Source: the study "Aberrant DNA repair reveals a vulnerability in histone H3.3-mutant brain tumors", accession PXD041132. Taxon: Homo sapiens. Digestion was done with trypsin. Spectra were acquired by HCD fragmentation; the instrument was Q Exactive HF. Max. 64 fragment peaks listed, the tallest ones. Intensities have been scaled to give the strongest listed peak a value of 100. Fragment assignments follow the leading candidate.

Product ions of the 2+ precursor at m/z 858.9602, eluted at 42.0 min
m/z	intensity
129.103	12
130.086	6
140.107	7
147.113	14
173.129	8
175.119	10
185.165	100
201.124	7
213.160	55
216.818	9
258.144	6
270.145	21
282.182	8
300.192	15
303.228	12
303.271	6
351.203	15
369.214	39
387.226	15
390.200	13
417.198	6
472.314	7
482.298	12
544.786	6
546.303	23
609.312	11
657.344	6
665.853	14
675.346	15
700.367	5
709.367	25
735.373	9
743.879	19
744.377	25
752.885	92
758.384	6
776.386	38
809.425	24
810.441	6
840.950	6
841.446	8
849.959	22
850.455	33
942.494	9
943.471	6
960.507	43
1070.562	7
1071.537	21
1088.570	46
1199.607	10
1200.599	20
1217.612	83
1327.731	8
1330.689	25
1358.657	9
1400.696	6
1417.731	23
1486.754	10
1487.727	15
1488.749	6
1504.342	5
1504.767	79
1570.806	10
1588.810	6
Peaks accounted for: 147.113 (y1), 390.200 (y3), 546.303 (y4), 675.346 (y5), 776.386 (y6), 960.507 (y7), 1088.570 (y8), 544.786 (y8++), 1217.612 (y9), 609.312 (y9++), 1330.689 (y10), 665.853 (y10++), 1417.731 (y11), 709.367 (y11++), 1504.767 (y12), 752.885 (y12++), 809.425 (y13++), 213.160 (b2), 300.192 (b3), 387.226 (b4), 1327.731 (b11), 1570.806 (b13), 129.103 (y1-H2O), 130.086 (y1-NH3), 258.144 (y2-H2O), 758.384 (y6-H2O), 942.494 (y7-H2O), 1070.562 (y8-H2O), 1071.537 (y8-NH3), 1199.607 (y9-H2O), 1200.599 (y9-NH3), 1400.696 (y11-NH3), 700.367 (y11-H2O++), 1486.754 (y12-H2O), 1487.727 (y12-NH3), 743.879 (y12-H2O++), 744.377 (y12-NH3++), 282.182 (b3-H2O), 369.214 (b4-H2O), 482.298 (b5-H2O), 185.165 (a2), 849.959 (p-H2O++), 850.455 (p-NH3++), 173.129 (int IS-CO), 201.124 (int IS), 417.198 (int SSIE)
Putative peptide: VISSIEQK[+56.0262]TERNEK
Confidence: probable, 90%
PTMs: propionylation on K8 | Precursor error: +0.3 ppm | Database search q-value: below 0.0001 | Species: Homo sapiens | Measured neutral mass: 1715.906 Da